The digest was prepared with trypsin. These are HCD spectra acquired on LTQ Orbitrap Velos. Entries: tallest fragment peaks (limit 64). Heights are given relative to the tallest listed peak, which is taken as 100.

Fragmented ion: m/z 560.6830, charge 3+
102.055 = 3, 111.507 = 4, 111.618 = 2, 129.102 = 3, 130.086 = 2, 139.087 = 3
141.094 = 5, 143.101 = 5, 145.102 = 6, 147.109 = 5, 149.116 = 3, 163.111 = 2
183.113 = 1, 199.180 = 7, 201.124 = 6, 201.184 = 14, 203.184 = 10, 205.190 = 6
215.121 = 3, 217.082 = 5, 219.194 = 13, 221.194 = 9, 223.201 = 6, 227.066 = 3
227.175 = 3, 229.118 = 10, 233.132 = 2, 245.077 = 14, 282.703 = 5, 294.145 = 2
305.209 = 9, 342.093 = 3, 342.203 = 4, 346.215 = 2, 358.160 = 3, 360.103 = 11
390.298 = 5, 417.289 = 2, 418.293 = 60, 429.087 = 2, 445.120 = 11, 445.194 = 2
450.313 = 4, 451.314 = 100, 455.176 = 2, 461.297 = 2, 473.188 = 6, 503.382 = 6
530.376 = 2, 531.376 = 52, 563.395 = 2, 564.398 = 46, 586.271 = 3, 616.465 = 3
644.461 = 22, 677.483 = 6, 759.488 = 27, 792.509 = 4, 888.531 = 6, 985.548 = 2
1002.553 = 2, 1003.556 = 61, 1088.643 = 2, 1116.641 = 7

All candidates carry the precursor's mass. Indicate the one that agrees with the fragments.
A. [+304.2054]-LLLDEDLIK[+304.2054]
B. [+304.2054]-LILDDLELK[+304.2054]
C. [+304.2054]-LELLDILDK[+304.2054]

Answer: A

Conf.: confident
Fragment ions:
| m/z | ion |
|---|---|
| 451.314 | y1 |
| 564.398 | y2 |
| 282.703 | y2^2+ |
| 677.483 | y3 |
| 792.509 | y4 |
| 418.293 | b1 |
| 531.376 | b2 |
| 644.461 | b3 |
| 759.488 | b4 |
| 888.531 | b5 |
| 1003.556 | b6 |
| 1116.641 | b7 |
| 985.548 | b6-18 |
| 390.298 | a1 |
| 503.382 | a2 |
| 616.465 | a3 |
| 1088.643 | a7 |
| 199.180 | LL-28 internal |
| 201.124 | LD-28 internal |
| 217.082 | DE-28 internal |
| 227.066 | DE-18 internal |
| 227.175 | LL internal |
| 229.118 | LD internal |
| 245.077 | DE internal |
| 342.093 | DED-18 internal |
| 342.203 | LLD internal |
| 358.160 | LDE internal |
| 360.103 | DED internal |
| 473.188 | LDED internal |
| 102.055 | imm(E) |
| 305.209 | intact tag |